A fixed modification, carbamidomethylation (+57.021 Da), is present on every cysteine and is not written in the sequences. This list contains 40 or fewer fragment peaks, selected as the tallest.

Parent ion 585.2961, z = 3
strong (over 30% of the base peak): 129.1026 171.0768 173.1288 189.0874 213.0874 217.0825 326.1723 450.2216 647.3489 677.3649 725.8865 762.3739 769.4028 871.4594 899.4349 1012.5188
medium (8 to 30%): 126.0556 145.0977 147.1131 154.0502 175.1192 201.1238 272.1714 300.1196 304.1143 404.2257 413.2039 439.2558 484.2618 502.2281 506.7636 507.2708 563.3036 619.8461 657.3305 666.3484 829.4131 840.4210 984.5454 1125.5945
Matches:
* SESPDLILHDSGVSAAR	confident, 99%
Modified residues: none; Calculated monoisotopic mass: 1752.8642 Da; Error: +1.3 ppm; Backbone bonds with an ion: 11 of 16; Source protein: Transcription factor Sp9 (SP9, P0CG40); Organism: Homo sapiens; Order not fixed by the main ion series: S1-E2, S11-V13, S14-A16
Annotated peaks: y1 at 175.1192, a2 at 189.0874, int(PD) at 213.0874, b2 at 217.0825, int(SPD) at 300.1196, b3 at 304.1143, int(PDL) at 326.1723, y4 at 404.2257, int(SPDL) at 413.2039, int(PDLI) at 439.2558, y9++ at 450.2216, y14+++ at 484.2618, y10++ at 506.7636, y11++ at 563.3036, y12++ at 619.8461, y7 at 647.3489, y13++ at 677.3649, y14++ at 725.8865, y8 at 762.3739, y15++ at 769.4028, y9 at 899.4349, y10 at 1012.5188, y11 at 1125.5945

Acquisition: Sample species: Homo sapiens. The sample: treatment: SP1 motif DNA; method: label-free. The digesting enzyme was trypsin. Fragmentation mode: HCD.